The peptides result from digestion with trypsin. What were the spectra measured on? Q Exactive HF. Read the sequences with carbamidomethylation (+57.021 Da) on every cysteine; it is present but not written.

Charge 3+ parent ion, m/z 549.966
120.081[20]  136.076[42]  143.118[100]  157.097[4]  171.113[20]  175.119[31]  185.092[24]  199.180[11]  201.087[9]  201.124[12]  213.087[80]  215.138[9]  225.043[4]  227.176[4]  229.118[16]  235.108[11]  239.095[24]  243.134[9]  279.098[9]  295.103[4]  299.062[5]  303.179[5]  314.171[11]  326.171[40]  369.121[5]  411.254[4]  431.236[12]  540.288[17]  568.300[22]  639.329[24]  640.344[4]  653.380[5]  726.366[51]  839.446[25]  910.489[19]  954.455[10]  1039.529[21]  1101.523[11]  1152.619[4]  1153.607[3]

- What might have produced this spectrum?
  GIPDLLEAISAHQQR [99%]

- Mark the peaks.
  a2 143.118; b2 171.113; y1 175.119; int(PD-CO) 185.092; int(LL-CO) 199.180; int(EA) 201.087; int(IS) 201.124; int(PD) 213.087; int(LE-CO) 215.138; int(LL) 227.176; int(DL) 229.118; int(LE) 243.134; y2 303.179; int(LEA) 314.171; int(IPD) 326.171; y3 431.236; y4 568.300; y5 639.329; y6 726.366; y7 839.446; y8 910.489; y9 1039.529; y10 1152.619